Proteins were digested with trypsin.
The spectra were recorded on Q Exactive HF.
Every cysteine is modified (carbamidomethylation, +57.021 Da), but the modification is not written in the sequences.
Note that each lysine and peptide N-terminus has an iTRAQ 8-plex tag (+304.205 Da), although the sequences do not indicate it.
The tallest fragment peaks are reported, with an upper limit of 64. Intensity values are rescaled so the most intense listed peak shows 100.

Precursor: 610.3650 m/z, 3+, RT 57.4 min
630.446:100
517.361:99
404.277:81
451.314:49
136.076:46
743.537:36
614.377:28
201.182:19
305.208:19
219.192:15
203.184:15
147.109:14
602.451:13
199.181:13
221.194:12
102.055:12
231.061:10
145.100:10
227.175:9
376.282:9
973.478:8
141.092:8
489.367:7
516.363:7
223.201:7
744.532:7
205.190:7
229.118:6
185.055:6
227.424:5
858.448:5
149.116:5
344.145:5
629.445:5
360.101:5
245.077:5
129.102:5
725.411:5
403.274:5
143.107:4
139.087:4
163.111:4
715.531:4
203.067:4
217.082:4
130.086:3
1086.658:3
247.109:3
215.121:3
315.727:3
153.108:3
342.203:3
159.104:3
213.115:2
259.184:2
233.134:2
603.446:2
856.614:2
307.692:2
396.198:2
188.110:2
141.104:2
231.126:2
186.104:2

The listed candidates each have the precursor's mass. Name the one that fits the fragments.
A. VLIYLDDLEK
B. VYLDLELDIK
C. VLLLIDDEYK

Option: C; peptide: VLLLIDDEYK. b and y ions that find a matching peak: 4 for A, 2 for B and 11 for C.

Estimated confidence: 0.99
Peak annotations: [(102.055, "imm E"), (136.076, "imm Y"), (199.181, "internal LL-CO"), (203.067, "internal DD-CO"), (227.175, "internal LL"), (229.118, "internal ID"), (231.061, "internal DD"), (305.208, "cleaved tag"), (307.692, "y2(2+)"), (344.145, "internal IDD"), (360.101, "internal DDE"), (376.282, "a1"), (404.277, "b1"), (451.314, "y1"), (489.367, "a2"), (517.361, "b2"), (602.451, "a3"), (614.377, "y2"), (630.446, "b3"), (715.531, "a4"), (725.411, "y3-H2O"), (743.537, "b4"), (856.614, "b5"), (858.448, "y4"), (973.478, "y5"), (1086.658, "b7")]